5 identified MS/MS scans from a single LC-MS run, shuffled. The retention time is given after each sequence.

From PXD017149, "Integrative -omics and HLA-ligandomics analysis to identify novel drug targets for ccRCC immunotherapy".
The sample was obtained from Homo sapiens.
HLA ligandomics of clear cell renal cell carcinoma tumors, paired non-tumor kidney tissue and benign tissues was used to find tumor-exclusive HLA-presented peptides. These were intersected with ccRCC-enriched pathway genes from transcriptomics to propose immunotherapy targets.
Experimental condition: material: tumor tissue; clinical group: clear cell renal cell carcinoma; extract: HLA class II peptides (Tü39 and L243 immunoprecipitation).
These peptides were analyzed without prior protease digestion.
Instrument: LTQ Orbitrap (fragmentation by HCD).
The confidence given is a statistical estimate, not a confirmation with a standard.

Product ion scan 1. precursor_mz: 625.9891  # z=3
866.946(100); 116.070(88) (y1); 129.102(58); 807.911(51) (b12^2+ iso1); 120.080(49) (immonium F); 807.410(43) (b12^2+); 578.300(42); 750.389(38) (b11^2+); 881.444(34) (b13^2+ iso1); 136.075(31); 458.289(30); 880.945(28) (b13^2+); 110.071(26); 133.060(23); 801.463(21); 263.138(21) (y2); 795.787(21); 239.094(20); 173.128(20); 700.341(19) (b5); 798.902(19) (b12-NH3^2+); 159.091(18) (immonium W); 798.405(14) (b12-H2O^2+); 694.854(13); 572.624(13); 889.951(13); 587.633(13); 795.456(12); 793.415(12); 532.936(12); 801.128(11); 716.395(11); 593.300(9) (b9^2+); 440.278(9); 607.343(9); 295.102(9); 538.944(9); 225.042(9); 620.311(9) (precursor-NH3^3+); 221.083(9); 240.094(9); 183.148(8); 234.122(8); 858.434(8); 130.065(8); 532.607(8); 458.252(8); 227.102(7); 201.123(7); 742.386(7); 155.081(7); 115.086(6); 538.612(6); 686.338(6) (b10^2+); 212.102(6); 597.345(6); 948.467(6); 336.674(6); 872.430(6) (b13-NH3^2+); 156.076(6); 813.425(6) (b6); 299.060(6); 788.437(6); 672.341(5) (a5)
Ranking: {"WDRELISERWKNFP": "99%"}
RT: 57.6 min

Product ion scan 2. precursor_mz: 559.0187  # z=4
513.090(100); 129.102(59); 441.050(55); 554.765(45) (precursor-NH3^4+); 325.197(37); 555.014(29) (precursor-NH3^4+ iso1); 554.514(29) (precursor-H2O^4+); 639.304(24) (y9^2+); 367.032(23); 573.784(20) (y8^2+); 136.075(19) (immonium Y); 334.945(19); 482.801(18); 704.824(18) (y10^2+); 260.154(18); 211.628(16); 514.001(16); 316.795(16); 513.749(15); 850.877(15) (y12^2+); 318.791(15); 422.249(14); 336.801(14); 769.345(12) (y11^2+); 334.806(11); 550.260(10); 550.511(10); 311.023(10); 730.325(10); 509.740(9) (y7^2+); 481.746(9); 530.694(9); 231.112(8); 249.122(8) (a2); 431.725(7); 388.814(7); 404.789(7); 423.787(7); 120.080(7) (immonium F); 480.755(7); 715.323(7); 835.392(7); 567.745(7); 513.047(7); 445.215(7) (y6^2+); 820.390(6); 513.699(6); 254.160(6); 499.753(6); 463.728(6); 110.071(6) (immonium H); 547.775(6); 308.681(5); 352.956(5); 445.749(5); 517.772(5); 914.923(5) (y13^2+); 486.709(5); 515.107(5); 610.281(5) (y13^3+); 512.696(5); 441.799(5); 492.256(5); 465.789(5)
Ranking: {"EFKKYEMMKEHERREY": "99%"}
RT: 23.4 min

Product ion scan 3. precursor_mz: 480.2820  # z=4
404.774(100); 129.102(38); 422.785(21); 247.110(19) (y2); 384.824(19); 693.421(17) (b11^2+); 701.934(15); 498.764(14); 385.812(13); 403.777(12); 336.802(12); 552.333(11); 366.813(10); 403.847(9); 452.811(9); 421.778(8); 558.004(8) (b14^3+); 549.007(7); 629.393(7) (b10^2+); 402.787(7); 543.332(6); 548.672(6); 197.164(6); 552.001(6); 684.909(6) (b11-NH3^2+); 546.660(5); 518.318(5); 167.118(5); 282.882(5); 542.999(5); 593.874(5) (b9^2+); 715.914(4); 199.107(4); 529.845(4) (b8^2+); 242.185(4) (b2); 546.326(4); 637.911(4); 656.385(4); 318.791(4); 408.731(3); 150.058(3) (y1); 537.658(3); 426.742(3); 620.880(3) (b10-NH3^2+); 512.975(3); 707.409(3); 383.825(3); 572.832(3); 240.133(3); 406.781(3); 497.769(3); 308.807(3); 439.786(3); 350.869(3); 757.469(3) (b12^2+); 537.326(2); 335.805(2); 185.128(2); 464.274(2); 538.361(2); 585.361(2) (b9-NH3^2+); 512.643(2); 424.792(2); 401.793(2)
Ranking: {"KIKKYRLQQAQKGTPM": "99%"}
RT: 18.9 min

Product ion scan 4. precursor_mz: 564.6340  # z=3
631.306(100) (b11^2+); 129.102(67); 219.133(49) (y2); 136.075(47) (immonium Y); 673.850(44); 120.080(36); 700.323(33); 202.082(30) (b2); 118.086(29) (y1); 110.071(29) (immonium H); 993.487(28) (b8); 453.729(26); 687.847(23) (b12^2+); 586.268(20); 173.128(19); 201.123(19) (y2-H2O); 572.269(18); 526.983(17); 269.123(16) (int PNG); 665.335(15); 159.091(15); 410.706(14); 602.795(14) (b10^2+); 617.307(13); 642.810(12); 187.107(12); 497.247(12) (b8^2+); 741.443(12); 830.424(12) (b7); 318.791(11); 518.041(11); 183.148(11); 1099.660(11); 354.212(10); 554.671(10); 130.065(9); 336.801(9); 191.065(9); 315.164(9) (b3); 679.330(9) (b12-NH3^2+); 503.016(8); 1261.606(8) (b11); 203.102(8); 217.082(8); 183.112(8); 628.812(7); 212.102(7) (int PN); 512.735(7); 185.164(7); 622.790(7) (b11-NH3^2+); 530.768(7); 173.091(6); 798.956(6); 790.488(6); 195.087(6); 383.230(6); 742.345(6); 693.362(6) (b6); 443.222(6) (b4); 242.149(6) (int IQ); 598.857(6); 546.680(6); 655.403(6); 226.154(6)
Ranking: {"SNIQIHHYPNGIVTV": "99%"}
RT: 47.0 min

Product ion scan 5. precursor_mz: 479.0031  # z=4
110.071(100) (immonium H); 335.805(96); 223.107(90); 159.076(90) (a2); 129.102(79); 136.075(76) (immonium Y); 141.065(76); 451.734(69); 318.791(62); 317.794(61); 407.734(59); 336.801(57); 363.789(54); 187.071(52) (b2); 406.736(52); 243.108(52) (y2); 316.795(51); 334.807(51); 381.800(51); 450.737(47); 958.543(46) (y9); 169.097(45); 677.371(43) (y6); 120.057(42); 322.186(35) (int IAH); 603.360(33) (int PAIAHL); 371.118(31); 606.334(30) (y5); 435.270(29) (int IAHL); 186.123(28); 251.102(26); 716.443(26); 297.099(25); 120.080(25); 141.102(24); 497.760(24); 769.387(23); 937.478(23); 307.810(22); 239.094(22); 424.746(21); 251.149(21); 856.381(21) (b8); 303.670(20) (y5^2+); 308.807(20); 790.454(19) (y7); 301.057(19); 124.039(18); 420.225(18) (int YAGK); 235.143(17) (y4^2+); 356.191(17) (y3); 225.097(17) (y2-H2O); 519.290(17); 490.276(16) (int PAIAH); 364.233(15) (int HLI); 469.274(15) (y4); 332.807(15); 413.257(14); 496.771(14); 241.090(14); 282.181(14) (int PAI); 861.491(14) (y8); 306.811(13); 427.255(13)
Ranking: {"GESYAGKYVPAIAHLIHS": "99%"}
RT: 58.6 min